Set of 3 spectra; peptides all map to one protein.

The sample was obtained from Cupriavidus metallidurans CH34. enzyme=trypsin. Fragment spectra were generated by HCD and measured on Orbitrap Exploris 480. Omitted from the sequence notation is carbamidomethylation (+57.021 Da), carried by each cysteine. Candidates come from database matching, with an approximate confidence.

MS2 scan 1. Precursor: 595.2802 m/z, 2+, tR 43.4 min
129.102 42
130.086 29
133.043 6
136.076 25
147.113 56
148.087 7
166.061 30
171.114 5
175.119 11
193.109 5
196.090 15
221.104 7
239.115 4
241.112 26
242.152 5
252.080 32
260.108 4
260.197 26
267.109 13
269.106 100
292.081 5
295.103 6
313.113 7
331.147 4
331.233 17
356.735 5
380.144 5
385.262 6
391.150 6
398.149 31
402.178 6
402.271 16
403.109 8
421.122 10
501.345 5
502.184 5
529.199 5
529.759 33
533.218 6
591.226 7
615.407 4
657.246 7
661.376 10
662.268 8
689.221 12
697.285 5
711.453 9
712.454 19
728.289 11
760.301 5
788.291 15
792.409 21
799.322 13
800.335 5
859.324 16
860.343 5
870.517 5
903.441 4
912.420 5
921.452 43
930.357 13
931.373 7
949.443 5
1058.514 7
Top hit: MHEMCVAALK [0.99]
Ion assignments: 147.11 = y1, 260.20 = y2, 331.23 = y3, 402.27 = y4, 661.38 = y6, 792.41 = y7, 921.45 = y8, 1058.51 = y9, 529.76 = y9^2, 269.11 = b2, 398.15 = b3, 689.22 = b5, 788.29 = b6, 859.32 = b7, 930.36 = b8, 129.10 = y1-18, 130.09 = y1-17, 903.44 = y8-18, 241.11 = a2, 171.11 = internal VA, 239.12 = internal HE-28, 242.15 = internal VAA, 260.11 = internal CV, 267.11 = internal HE, 402.18 = internal CVAA, 403.11 = internal EMC-18, 421.12 = internal EMC, 133.04 = imm(C(cam))

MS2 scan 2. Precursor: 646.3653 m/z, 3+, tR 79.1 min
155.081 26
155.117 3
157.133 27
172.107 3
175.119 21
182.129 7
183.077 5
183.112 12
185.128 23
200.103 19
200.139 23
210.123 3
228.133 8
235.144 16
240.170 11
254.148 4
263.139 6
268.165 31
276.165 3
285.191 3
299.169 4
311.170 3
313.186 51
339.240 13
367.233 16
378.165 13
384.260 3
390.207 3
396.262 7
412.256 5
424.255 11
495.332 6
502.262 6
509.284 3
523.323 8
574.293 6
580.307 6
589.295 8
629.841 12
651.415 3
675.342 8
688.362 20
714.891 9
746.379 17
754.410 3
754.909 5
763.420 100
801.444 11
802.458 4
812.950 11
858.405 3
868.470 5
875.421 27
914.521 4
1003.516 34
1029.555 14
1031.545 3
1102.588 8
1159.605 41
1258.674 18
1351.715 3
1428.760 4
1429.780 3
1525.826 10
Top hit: LAQVPGIVGVKEATGNIDR [0.99]
Ion assignments: 175.12 = y1, 574.29 = y5, 675.34 = y6, 746.38 = y7, 875.42 = y8, 1003.52 = y9, 502.26 = y9^2, 1102.59 = y10, 1159.61 = y11, 580.31 = y11^2, 1258.67 = y12, 629.84 = y12^2, 714.89 = y14^2, 1525.83 = y15, 763.42 = y15^2, 812.95 = y16^2, 185.13 = b2, 313.19 = b3, 412.26 = b4, 754.41 = y15-18^2, 754.91 = y15-17^2, 868.47 = y17-17^2, 523.32 = b11-17^2, 157.13 = a2, 285.19 = a3, 384.26 = a4, 155.08 = internal PG, 172.11 = internal AQ-28, 200.10 = internal AQ, 200.14 = internal QV-28, 228.13 = internal QV, 254.15 = internal VPG, 268.17 = internal PGI, 299.17 = internal AQV, 367.23 = internal VPGI, 424.26 = internal PGIVG
Probably co-isolated: YVDLIVSPETR (2+), giving 263.14 = b2, 276.17 = y2, 378.17 = b3, 589.30 = y5, 688.36 = y6, 801.44 = y7, 1029.56 = y9

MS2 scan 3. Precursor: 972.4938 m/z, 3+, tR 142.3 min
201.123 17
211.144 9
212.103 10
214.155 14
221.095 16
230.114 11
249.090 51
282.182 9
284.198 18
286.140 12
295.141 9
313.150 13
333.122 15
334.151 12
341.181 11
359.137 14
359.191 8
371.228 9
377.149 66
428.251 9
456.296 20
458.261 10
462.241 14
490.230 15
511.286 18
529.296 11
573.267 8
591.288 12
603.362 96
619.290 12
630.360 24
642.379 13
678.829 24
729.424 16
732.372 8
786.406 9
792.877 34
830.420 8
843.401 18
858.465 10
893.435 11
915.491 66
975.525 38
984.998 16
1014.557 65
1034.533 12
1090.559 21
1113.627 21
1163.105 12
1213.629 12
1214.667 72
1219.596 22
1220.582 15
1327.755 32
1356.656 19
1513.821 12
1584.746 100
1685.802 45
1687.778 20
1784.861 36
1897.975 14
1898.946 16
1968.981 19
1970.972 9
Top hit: M(ox)TQITGSIVAIVTPMHEDGSLDFPALR [0.99]
Ion assignments: 456.30 = y4, 603.36 = y5, 975.53 = y9, 1090.56 = y10, 1219.60 = y11, 1356.66 = y12, 678.83 = y12^2, 1584.75 = y14, 792.88 = y14^2, 1685.80 = y15, 843.40 = y15^2, 1784.86 = y16, 1968.98 = y18, 985.00 = y18^2, 1034.53 = y19^2, 1163.11 = y22^2, 1213.63 = y23^2, 249.09 = b2, 377.15 = b3, 490.23 = b4, 591.29 = b5, 313.15 = b3-64, 359.14 = b3-18, 573.27 = b5-18, 221.10 = a2, 462.24 = a4, 201.12 = internal SI, 212.10 = internal TQ-18, 230.11 = internal TQ, 282.18 = internal PAL, 284.20 = internal IVA, 359.19 = internal ITGS, 371.23 = internal SIVA

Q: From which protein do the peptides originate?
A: 4-hydroxy-tetrahydrodipicolinate synthase (dapA, Q1LPH2).

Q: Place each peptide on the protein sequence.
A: MTQITGSIVAIVTPMHEDGSLDFPALR (1-27), LAQVPGIVGVKEATGNIDR (153-171), MHEMCVAALK (216-225).

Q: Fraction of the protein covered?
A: 56 of 294 residues (19%).